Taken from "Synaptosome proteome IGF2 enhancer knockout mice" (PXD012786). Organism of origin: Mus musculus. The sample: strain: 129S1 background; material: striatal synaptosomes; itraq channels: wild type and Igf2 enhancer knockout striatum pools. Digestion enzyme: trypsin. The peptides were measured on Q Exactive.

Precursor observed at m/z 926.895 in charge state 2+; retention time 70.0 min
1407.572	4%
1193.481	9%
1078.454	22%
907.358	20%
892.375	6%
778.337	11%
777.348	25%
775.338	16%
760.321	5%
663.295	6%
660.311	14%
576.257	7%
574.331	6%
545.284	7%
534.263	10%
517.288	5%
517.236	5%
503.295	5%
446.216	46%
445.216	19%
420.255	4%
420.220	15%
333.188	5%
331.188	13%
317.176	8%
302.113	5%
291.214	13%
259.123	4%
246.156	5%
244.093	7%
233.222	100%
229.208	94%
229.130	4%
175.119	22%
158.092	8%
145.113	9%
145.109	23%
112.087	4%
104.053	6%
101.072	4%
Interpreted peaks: 175.119 is y1 +R | 246.156 is y2 +A | 333.188 is y3 +S | 420.220 is y4 +S | 534.263 is y5 +N | 777.348 is y7 +NE | 892.375 is y8 +D | 1078.454 is y9 +W | 1193.481 is y10 +D | 1407.572 is y12 +VD | 331.188 is b1 +[iTRAQ4plex]-W | 446.216 is b2 +D | 545.284 is b3 +V | 660.311 is b4 +D | 775.338 is b5 +D | 158.092 is y1-NH3 | 229.130 is y2-NH3 | 517.236 is y5-NH3 | 760.321 is y7-NH3 | 517.288 is a3 | 244.093 is int NE | 302.113 is int DW | 112.087 is imm R-NH3 | 145.109 is cleaved tag
Candidates:
1) [iTRAQ4plex]-WDVDDWDNENSSAR, 99%
Modifications: an iTRAQ 4-plex tag on the N-terminus; Chemical formula: C75[13C]3H109N22[15N]O30; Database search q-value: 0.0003; Observed mass: 1851.775 Da